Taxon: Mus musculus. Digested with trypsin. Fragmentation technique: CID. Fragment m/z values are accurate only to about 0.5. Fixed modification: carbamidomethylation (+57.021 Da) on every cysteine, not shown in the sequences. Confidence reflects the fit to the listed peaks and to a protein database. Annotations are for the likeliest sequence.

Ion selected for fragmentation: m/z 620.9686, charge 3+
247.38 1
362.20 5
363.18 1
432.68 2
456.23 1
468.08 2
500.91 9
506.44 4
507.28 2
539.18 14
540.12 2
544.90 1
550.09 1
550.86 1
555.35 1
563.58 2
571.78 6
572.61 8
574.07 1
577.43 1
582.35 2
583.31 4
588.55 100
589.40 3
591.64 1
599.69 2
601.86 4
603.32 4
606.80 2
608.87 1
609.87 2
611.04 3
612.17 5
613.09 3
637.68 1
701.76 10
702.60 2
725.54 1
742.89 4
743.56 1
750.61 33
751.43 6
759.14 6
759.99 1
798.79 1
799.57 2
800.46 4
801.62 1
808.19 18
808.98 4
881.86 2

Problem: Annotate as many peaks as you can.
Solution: y13²⁺ (750.61), y13³⁺ (500.91), y14²⁺ (808.19), y14³⁺ (539.18), b3 (362.20), y14-H3PO4²⁺ (759.14), y12²⁺ or y13-H3PO4²⁺ (701.76), p-H3PO4³⁺ (588.55), b3+i (363.18)

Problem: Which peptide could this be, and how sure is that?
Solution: VFDPEGKGS(+79.97)LKADYVR (0.95) or VFDPEGKGSLKADY(+79.97)VR (0.05)

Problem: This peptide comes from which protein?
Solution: Myosin regulatory light chain 2, ventricular/cardiac muscle isoform (Myl2, P51667), residues 105 to 120.

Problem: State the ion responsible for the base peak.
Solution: That peak, m/z 588.55, is p-H3PO4³⁺: the whole peptide after loss of phosphoric acid.

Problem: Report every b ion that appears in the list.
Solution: b3.

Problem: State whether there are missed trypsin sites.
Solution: The missed-cleavage count is 2, with no cut after K7 and K11.